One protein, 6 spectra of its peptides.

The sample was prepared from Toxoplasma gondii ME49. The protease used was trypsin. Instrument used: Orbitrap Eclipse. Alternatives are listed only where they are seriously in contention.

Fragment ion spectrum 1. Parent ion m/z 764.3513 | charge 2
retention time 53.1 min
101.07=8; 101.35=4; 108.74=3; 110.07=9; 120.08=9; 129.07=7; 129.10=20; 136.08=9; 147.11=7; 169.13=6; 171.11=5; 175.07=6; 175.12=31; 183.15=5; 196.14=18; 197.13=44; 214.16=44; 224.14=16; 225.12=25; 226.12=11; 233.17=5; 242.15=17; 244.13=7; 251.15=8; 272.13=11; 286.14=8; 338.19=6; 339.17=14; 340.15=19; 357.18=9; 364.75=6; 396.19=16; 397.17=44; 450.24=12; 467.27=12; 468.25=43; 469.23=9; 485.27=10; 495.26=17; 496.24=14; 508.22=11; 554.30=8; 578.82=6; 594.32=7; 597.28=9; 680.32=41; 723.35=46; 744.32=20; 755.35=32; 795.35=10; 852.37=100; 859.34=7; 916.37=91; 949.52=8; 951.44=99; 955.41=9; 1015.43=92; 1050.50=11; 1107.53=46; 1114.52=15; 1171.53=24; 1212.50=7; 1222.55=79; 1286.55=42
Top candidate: QLDGVVGDM[+15.9949]QMYR 98%
Fragment annotation:
852.37	y7-CH4SO
951.44	y8-CH4SO
1015.43	y8
916.37	y7
1222.55	y11-CH4SO
1107.53	y10-CH4SO
397.17	b4-NH3
214.16	a2
1286.55	y11
680.32	y5-CH4SO
755.35	precursor-H2O++
175.12	y1
225.12	b2-NH3
1171.53	y10
744.32	y5
340.15	b3-NH3
495.26	b5-H2O
242.15	b2
224.14	b2-H2O
396.19	b4-H2O
1114.52	y9
496.24	b5-NH3
339.17	b3-H2O
272.13	internal-DGV
508.22	y8++
1050.50	y9-CH4SO
795.35	y6-CH4SO
597.28	y4
136.08	imm(Y)
357.18	b3
469.23	y3
101.07	a1
286.14	internal-LDG
594.32	b6-H2O
859.34	y6
338.19	y2

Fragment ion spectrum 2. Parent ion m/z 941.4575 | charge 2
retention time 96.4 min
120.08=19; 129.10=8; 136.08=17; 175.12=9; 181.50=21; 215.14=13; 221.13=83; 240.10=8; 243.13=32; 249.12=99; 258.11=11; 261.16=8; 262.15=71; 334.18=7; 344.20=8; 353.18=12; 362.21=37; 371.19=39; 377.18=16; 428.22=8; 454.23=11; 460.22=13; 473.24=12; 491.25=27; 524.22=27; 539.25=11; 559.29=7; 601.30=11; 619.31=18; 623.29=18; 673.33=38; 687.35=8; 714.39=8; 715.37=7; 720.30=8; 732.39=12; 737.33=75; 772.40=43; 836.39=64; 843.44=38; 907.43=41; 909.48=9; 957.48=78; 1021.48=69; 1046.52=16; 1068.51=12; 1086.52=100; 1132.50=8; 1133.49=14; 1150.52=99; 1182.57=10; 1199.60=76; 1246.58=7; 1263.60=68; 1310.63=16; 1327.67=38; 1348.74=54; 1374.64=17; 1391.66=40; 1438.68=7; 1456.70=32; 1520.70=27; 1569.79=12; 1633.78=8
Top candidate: TFLEQLENAVNVM[+15.9949]DSR 99%
Fragment annotation:
1086.52	y10-CH4SO
249.12	b2
1150.52	y10
221.13	a2
957.48	b8-H2O
1199.60	y11-CH4SO
737.33	y6
262.15	y2
1021.48	y9
1263.60	y11
836.39	y7
772.40	y7-CH4SO
907.43	y8
1391.66	y12
371.19	internal-LEQ
673.33	y6-CH4SO
1327.67	y12-CH4SO
843.44	b7-H2O
362.21	b3
243.13	internal-LE
1456.70	y13-CH4SO
524.22	y4
1520.70	y13
491.25	b4
120.08	imm(F)
619.31	b5
623.29	y5
1374.64	y12-NH3
1046.52	b9
377.18	y3
1133.49	y10-NH3
215.14	internal-LE-CO
460.22	y4-CH4SO
473.24	b4-H2O
732.39	b6
353.18	internal-LEQ-H2O
1569.79	y14-CH4SO
258.11	internal-EQ
601.30	b5-H2O
175.12	y1
1633.78	y14
1132.50	y10-H2O
240.10	internal-EQ-H2O
261.16	internal-FL
714.39	b6-H2O
720.30	y6-NH3
344.20	b3-H2O
428.22	internal-LENA
715.37	b6-NH3
1246.58	y11-NH3

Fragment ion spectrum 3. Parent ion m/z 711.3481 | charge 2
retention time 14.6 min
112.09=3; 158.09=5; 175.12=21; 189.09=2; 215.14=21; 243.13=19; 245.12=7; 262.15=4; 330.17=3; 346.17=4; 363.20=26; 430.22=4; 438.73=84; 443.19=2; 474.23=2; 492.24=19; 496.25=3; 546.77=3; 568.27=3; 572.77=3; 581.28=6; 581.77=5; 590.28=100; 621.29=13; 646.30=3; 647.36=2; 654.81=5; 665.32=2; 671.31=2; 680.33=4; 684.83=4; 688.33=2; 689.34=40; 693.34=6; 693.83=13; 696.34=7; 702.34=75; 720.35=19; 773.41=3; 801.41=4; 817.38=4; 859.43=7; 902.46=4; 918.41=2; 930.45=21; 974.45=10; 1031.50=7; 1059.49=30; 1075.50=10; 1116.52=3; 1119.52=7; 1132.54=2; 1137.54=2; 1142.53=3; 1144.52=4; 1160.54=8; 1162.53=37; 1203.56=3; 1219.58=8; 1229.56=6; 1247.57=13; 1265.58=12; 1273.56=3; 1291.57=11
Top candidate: LESTDRVEETSR 99%
Fragment annotation:
590.28	y10++
438.73	y7++
702.34	b6
1162.53	y10-NH3
1059.49	b9
363.20	y3
175.12	y1
215.14	a2
930.45	b8
492.24	y4
243.13	b2
720.35	y6
621.29	y5
1247.57	b11
1291.57	y11-NH3
974.45	y8-NH3
1075.50	y9-NH3
1219.58	a11
1160.54	b10
1031.50	a9
245.12	y2-NH3
859.43	y7-NH3
581.28	y10-H2O++
1229.56	b11-H2O
158.09	y1-NH3
581.77	y10-NH3++
654.81	y11++
262.15	y2
902.46	a8
346.17	y3-NH3
430.22	y7-NH3++
801.41	b7
496.25	y8++
330.17	b3
112.09	imm(R-NH3)
546.77	y9++
1142.53	b10-H2O
646.30	y11-NH3++
773.41	a7
474.23	y4-H2O
189.09	internal-ST

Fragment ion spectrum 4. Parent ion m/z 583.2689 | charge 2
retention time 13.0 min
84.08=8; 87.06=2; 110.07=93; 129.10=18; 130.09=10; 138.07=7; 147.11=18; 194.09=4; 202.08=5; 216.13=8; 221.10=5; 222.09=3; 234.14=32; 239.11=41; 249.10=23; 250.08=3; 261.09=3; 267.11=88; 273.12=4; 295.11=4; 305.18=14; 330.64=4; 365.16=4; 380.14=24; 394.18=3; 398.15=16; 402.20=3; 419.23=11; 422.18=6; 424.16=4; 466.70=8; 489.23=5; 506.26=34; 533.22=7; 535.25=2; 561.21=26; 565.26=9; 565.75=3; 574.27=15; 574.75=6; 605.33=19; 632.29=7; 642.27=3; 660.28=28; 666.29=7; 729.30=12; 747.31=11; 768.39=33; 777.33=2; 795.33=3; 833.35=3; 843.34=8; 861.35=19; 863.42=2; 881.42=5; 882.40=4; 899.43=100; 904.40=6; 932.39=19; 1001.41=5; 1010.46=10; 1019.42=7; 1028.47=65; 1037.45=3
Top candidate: HEMYVSNASK 99%
Fragment annotation:
899.43	y8
110.07	imm(H)
267.11	b2
1028.47	y9
239.11	a2
506.26	y5
768.39	y7
234.14	y2
660.28	b5
561.21	b4
380.14	b3-H2O
249.10	b2-H2O
605.33	y6
861.35	b7
932.39	b8
129.10	y1-H2O
147.11	y1
398.15	b3
574.27	precursor-H2O++
305.18	y3
729.30	b6-H2O
419.23	y4
747.31	b6
1010.46	y9-H2O
130.09	y1-NH3
84.08	imm(K-NH3)
466.70	b8++
843.34	b7-H2O
216.13	y2-H2O
1019.42	b9
632.29	a5
533.22	a4
422.18	b7-H2O++
574.75	precursor-NH3++
904.40	a8
202.08	internal-SN
881.42	y8-H2O
489.23	y5-NH3
1001.41	b9-H2O
365.16	b6-H2O++
295.11	internal-MY
424.16	internal-EMY
273.12	internal-SNA
330.64	b5++
882.40	y8-NH3
261.09	internal-EM
642.27	b5-H2O
402.20	y4-NH3
394.18	internal-MYV
87.06	imm(N)

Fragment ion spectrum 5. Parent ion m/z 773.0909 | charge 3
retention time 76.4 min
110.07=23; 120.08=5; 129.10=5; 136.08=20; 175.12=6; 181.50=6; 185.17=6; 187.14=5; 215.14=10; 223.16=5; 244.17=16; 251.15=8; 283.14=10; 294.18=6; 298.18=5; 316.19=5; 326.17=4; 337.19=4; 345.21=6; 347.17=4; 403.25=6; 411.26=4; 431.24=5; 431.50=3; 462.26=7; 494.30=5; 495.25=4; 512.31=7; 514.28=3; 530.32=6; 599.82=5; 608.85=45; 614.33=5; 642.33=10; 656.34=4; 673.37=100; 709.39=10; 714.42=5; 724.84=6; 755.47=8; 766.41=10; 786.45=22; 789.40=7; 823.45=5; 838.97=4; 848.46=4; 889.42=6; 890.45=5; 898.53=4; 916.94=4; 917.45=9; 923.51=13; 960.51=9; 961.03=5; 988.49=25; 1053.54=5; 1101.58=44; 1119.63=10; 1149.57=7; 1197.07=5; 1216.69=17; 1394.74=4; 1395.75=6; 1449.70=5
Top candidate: LVYEHFQALPPVHLPAATSAR 99%
Fragment annotation:
673.37	y7
608.85	y12++
1101.58	b9
988.49	b8
110.07	imm(H)
786.45	y8
136.08	imm(Y)
1216.69	y12
923.51	y9
1119.63	y11
766.41	b13++
642.33	b5
917.45	b7
251.15	internal-HL
462.26	y9++
789.40	b6
185.17	a2
175.12	y1
1395.75	b12 isotope
294.18	internal-PPV
431.24	internal-PPVH
614.33	a5
599.82	b10++
120.08	imm(F)
223.16	internal-HL-CO
1394.74	b12
337.19	y7++
656.34	y7-NH3

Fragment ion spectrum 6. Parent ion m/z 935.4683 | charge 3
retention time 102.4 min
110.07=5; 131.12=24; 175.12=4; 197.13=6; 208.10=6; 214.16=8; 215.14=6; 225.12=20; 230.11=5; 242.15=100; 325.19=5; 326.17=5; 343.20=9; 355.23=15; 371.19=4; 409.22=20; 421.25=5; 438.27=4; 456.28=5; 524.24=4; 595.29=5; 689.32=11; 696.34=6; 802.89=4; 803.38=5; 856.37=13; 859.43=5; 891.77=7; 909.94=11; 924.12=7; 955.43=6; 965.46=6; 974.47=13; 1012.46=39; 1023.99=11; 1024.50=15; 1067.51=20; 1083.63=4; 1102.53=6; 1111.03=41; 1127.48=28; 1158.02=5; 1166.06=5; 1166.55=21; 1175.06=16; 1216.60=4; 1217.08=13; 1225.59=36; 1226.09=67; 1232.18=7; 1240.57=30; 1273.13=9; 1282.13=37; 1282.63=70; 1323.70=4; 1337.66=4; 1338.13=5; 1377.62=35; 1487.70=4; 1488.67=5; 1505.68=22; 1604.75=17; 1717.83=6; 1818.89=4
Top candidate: LQLTQSSVETLVQHLDGVC[+57.0215]TADFSR 99%
Fragment annotation:
242.15	b2
1282.63	y23++ isotope
1226.09	y22++ isotope
1111.03	y20++
1012.46	y9
1282.13	y23++
1225.59	y22++
1377.62	y12
1240.57	y11
1127.48	y10
1505.68	y13
1166.55	y21-NH3++
225.12	b2-NH3
1067.51	y19++
409.22	y3
1604.75	y14
1175.06	y21++
355.23	b3
1024.50	y18++ isotope
974.47	y17++
856.37	y7
1217.08	y22-NH3++
909.94	y16++
1023.99	y18++
689.32	y12++
1273.13	y23-H2O++
343.20	internal-QLT
214.16	a2
1717.83	y15
965.46	y17-H2O++
1102.53	y20-NH3++
696.34	y6
197.13	internal-LT-H2O
215.14	internal-LT
955.43	y8
325.19	internal-QLT-H2O
1488.67	y13-NH3
1166.06	y21-H2O++
595.29	y5
110.07	imm(H)
803.38	y14++ isotope
230.11	internal-TQ
456.28	b4
859.43	y15++
1216.60	y22-H2O++
1337.66	y24-NH3++
175.12	y1
1818.89	y16
802.89	y14++
438.27	b4-H2O
524.24	y4

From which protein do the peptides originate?
Uncharacterized protein (TGME49_217680, S8EUV4).